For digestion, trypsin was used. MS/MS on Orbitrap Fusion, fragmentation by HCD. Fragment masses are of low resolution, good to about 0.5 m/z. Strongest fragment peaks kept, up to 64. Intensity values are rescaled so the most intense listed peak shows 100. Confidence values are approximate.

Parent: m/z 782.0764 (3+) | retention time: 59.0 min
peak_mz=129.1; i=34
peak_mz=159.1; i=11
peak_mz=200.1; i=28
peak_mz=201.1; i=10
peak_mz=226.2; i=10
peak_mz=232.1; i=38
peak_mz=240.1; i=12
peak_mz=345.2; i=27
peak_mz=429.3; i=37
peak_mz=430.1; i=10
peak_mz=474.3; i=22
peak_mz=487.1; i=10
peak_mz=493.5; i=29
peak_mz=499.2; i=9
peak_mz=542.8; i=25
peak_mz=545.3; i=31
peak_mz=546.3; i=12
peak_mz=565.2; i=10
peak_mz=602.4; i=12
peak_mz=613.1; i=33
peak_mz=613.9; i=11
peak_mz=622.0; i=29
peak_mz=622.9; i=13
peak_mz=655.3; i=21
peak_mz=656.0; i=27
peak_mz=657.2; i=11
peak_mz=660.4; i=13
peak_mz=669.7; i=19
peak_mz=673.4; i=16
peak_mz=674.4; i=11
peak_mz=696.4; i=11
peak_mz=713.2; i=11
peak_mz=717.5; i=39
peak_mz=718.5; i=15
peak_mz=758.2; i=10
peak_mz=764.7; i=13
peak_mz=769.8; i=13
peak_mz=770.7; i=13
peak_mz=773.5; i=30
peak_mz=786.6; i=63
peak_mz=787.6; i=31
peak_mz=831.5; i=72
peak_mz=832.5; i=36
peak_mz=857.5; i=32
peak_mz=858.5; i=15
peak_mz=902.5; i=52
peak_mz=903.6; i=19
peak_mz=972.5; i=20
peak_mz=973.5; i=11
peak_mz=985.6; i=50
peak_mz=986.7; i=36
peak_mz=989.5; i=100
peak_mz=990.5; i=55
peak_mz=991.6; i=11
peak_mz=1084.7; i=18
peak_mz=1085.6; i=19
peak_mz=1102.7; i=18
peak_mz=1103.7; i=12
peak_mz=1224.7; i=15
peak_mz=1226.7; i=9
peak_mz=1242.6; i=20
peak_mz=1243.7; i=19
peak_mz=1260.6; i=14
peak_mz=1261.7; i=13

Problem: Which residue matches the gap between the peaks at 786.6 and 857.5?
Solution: For a gap of 70.9, the match is alanine (A), with residue mass 71.0.

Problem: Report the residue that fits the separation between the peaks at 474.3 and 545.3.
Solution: The gap amounts to 71.0; the matching residue is alanine (A) at residue mass 71.0.

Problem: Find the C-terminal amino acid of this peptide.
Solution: Residue: arginine (R).

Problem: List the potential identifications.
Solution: KVTASDAIAQVGTISANGDAEIGR (99%)

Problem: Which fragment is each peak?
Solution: 232.1 = y2, 345.2 = y3, 474.3 = y4, 545.3 = y5, 660.4 = y6, 717.5 = y7, 831.5 = y8, 902.5 = y9, 989.5 = y10, 1102.7 = y11, 1260.6 = y13, 673.4 = b7, 786.6 = b8, 857.5 = b9, 429.3 = b9 2+, 985.6 = b10, 493.5 = b10 2+, 1084.7 = b11, 972.5 = y10-NH3, 655.3 = b7-H2O, 1224.7 = b13-H2O, 669.7 = b14-H2O 2+, 713.2 = b15-H2O 2+, 602.4 = b6 or y12 2+, 622.0 = b13 2+ or y13-H2O 2+, 1085.6 = b23 2+ or y11-NH3, 1242.6 = b13 or y13-H2O, 546.3 = y5 M+1, 718.5 = y7 M+1, 787.6 = b8 M+1, 832.5 = y8 M+1, 858.5 = b9 M+1, 903.6 = y9 M+1, 973.5 = y10-NH3 M+1, 986.7 = b10 M+1, 990.5 = y10 M+1, 1103.7 = y11 M+1, 1261.7 = y13 M+1

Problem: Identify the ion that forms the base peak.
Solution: What appears at m/z 989.5 is y10, namely the last 10 residues (SANGDAEIGR), charge 1+.

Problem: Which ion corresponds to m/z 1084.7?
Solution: m/z 1084.7: b11, the first 11 residues (KVTASDAIAQV), charge 1+.